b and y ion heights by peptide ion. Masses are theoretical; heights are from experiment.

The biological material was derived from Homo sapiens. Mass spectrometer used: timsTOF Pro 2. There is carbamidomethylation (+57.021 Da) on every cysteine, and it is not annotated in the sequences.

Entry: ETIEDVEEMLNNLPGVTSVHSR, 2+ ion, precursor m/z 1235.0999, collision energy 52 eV
(816.362 100) b7
(939.501 100) y9
(1189.529 94) b10
(1280.671 78) y12
(686.358 75) y6
(945.405 75) b8
(1166.628 69) y11
(588.251 65) b5
(785.426 63) y7
(1393.755 49) y13
(1076.445 35) b9

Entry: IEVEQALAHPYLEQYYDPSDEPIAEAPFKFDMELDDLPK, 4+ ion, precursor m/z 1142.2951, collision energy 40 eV
(797.895 100) y13²⁺
(243.134 91) b2
(747.385 78) b13²⁺
(811.415 75) b14²⁺
(960.471 68) y8
(1038.521 64) y18²⁺
(1310.112 64) y23²⁺
(342.202 60) b3
(682.864 59) b12²⁺
(892.946 59) b15²⁺
(1031.991 58) b17²⁺
(1473.176 53) y25²⁺
(670.341 43) b6
(1252.599 43) y22²⁺
(974.478 41) b16²⁺
(1391.644 20) y24²⁺

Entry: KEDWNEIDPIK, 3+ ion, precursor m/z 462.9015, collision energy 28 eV
(472.277 100) y4
(585.361 97) y5
(357.250 76) y3
(802.337 75) b6
(673.294 58) b5
(559.251 57) b4
(714.403 51) y6
(260.197 45) y2
(337.151 42) b5²⁺
(828.446 39) y7
(373.172 31) b3

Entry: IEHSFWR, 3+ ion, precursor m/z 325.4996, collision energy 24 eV
(595.299 100) y4
(508.267 80) y3
(361.198 33) y2
(431.204 22) y6²⁺
(366.682 15) y5²⁺
(380.193 10) b3
(732.358 9) y5

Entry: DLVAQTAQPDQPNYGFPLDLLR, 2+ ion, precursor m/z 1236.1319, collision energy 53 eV
(1304.700 100) y11
(1644.838 94) y14
(527.282 88) b5
(1432.758 82) y12
(827.426 73) b8
(930.541 62) y8
(726.451 60) y6

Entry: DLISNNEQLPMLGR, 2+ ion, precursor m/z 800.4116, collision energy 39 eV
(814.460 100) y7
(573.318 81) y5
(657.320 65) b6
(686.402 62) y6
(345.224 61) y3
(429.234 56) b4
(1027.505 52) b9
(342.202 50) b3
(914.421 49) b8
(786.363 48) b7
(476.265 46) y4
(1258.621 43) y11
(1057.546 38) y9
(1171.589 37) y10
(1255.599 29) b11
(943.503 17) y8
(1368.683 6) b12
(1425.704 6) b13